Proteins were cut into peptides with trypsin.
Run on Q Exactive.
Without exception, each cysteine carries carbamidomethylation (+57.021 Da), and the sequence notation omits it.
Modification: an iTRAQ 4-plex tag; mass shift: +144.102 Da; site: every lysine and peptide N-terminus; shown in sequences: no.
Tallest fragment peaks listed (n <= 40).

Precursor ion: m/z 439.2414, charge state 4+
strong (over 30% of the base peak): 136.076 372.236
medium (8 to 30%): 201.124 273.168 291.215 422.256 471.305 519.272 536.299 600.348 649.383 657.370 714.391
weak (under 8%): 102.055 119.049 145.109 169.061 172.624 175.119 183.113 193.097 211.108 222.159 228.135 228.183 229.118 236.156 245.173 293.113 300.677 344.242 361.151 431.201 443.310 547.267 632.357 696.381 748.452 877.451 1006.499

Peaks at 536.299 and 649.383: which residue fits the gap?
The observed gap, 113.084, agrees with the residue mass of leucine or isoleucine (L/I), 113.084.

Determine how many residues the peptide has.
The peptide has 13 residues.

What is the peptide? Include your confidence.
QVVEGGYEVLNMK, probability 0.99

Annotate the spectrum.
102.055	immonium E
136.076	immonium Y
145.109	whole tag
201.124	int VE-CO
211.108	int VE-H2O
228.135	int LN
229.118	int VE
245.173	a1+
273.168	b1+
291.215	y1+
293.113	int YE
344.242	a2+
372.236	b2+
422.256	y2+
443.310	a3+
471.305	b3+
519.272	y3-NH3+
536.299	y3+
600.348	b4+
632.357	y4-NH3+
649.383	y4+
657.370	b5+
696.381	b6-H2O+
714.391	b6+
748.452	y5+
877.451	b7+
1006.499	b8+

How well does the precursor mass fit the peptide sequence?
With a calculated m/z of 439.2404, the error comes to +2.3 ppm.

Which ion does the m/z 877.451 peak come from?
m/z: 877.451 | Ion: b7+ | Description: the first 7 residues (QVVEGGY), charge 1+

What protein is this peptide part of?
L-lactate dehydrogenase C chain (Ldhc, P00342), residues 233 to 245.